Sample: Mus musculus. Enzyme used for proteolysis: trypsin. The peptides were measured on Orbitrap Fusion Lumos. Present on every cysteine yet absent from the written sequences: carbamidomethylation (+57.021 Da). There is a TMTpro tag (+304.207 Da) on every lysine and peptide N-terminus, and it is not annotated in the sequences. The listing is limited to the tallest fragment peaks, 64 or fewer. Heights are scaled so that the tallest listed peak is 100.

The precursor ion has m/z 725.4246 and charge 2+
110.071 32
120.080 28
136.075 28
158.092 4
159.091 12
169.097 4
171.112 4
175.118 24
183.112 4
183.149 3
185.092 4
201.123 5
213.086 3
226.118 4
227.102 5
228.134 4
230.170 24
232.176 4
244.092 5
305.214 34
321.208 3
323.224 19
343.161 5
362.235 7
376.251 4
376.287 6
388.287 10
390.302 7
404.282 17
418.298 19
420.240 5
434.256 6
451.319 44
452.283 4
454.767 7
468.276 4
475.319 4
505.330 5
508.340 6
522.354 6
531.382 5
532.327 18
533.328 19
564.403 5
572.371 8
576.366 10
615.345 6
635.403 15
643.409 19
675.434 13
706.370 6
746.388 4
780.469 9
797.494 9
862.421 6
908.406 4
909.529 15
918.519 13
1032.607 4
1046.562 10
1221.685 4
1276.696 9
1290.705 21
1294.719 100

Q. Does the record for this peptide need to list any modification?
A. No reportable modification.

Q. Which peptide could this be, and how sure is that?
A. VTAVQDLLMR (prob. 99%)

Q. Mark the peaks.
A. 175.12 (y1+), 532.33 (y4+), 1046.56 (y9+), 404.28 (b1+), 505.33 (b2+), 576.37 (b3+), 675.43 (b4+), 918.52 (b6+), 158.09 (y1-NH3+), 376.29 (a1+), 305.21 (tag ion)

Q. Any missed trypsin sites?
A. Count: 0.